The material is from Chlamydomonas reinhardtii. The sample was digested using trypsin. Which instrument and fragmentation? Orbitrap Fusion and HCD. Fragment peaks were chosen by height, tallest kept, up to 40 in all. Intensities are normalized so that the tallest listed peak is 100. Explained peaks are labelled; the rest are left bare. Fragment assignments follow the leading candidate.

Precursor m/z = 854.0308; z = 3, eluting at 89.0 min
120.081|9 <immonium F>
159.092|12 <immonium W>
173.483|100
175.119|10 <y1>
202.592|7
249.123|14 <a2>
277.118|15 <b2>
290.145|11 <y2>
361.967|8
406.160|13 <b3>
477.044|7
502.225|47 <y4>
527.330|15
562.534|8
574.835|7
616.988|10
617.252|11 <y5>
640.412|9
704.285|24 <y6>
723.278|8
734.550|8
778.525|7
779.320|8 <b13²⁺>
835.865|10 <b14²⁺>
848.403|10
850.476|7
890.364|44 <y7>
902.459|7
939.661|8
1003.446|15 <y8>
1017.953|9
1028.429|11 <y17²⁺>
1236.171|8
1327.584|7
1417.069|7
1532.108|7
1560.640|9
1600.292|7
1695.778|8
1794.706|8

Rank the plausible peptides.
FEEVPHEGPM[Oxidation]C[Carbamidomethyl]DLLWSDPDDR - high, 99%

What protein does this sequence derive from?
Serine/threonine-protein phosphatase (CHLRE_09g391023v5, A0A2K3DE67), residues 190 to 210.

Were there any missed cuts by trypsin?
None.